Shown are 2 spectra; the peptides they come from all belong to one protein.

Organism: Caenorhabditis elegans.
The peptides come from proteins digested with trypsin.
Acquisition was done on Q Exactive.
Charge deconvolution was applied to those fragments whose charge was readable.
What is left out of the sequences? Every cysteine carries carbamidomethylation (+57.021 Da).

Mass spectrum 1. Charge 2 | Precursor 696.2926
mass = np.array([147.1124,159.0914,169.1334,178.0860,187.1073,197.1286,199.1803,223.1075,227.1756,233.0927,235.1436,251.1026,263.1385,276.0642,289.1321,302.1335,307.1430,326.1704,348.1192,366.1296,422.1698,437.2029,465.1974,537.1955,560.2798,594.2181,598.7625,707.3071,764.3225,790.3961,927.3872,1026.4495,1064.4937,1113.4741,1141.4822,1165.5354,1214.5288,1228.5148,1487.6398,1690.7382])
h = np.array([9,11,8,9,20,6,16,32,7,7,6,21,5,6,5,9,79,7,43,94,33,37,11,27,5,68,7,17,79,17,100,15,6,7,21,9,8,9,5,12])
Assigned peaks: [(147.1124, "y1"), (223.1075, "a2"), (233.0927, "b2-H2O"), (235.1436, "int VY-CO"), (251.1026, "b2"), (263.1385, "int VY"), (276.0642, "int DC"), (289.1321, "y2-H2O"), (302.1335, "int SDV"), (307.1430, "y2"), (348.1192, "b3-H2O"), (366.1296, "b3"), (422.1698, "y3"), (437.2029, "a4"), (465.1974, "b4"), (537.1955, "y4"), (594.2181, "y5"), (707.3071, "y6"), (764.3225, "y7"), (927.3872, "y8"), (1026.4495, "y9"), (1141.4822, "y10"), (1228.5148, "y11")]
Peptide candidates:
- YSDVYGLGN[Deamidated]DCK - confident, 99%

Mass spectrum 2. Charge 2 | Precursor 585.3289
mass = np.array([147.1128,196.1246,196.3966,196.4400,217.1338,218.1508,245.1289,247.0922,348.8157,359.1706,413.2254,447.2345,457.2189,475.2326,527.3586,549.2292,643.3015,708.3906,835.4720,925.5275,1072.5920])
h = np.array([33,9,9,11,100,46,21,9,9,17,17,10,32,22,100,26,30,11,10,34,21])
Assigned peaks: [(147.1128, "y1"), (217.1338, "a2"), (218.1508, "y2"), (245.1289, "b2"), (359.1706, "b3"), (527.3586, "y5"), (643.3015, "b5"), (925.5275, "y8"), (1072.5920, "y9")]
Peptide candidates:
- PFNFHPLVAK - confident, 99%

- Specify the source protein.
  Saccharopine dehydrogenase (aass-1, U4PFH6).

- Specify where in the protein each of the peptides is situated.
  PFNFHPLVAK (583-592), YSDVYGLGNDCK (735-746).

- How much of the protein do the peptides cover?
  22 of 952 residues; coverage 2%.